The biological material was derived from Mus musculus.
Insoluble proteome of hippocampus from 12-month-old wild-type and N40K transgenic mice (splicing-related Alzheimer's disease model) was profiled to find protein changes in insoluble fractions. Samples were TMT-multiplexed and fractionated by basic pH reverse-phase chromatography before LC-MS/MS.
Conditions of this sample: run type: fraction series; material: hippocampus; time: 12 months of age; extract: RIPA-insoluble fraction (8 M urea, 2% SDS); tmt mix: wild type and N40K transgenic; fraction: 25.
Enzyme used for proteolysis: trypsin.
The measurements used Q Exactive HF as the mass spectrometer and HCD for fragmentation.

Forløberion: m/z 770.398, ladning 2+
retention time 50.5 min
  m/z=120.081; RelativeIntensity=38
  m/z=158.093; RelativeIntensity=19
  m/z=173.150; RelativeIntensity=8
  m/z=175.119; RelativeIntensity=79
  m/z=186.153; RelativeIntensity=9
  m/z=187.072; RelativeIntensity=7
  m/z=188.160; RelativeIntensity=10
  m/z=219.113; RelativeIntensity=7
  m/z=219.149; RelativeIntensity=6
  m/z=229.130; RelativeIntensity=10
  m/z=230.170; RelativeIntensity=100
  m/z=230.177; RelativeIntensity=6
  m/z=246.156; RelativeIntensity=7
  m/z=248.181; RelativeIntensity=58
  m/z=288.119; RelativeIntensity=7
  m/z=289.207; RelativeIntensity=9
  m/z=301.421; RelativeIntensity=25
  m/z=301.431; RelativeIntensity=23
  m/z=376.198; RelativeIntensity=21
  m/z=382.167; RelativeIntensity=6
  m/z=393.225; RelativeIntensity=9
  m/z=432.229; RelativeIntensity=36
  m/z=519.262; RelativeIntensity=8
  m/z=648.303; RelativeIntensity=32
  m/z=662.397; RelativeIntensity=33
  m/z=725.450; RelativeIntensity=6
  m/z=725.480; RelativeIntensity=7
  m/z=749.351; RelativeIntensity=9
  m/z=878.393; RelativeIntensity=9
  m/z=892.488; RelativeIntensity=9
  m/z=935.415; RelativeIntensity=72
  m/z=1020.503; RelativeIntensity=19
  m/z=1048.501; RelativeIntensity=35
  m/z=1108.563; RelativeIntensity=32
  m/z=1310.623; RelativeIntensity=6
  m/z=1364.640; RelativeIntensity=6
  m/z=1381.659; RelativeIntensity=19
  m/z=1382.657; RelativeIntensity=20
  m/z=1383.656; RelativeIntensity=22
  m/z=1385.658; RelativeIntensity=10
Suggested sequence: (+229.16)-SDSETEGLVFAR (confidence 99%)
PTMs: a TMT 6/10/11-plex tag on the N-terminus | Formula: C63[13C]4H107N16[15N]O24 | Share of listed intensity explained: 71% | Bond coverage: 10 of 11 | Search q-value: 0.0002 | Protein: Erythrocyte membrane protein band 4.1 like 1 (Epb41l1, E9PV14)
Matched peaks: 230.170 -> tag ion, 175.119 -> y(1), 935.415 -> b(7), 120.081 -> Imm-F, 432.229 -> b(2), 1048.501 -> b(8), 662.397 -> y(6), 648.303 -> b(4), 1108.563 -> y(10), 376.198 -> y(3)-NH3, 158.093 -> y(1)-NH3, 1020.503 -> a(8), 229.130 -> y(2)-NH3, 878.393 -> b(6), 289.207 -> a(1), 393.225 -> y(3), 892.488 -> y(8), 749.351 -> b(5), 519.262 -> b(3), 246.156 -> y(2), 187.072 -> int(EG), 219.113 -> int(FA), 288.119 -> int(TEG)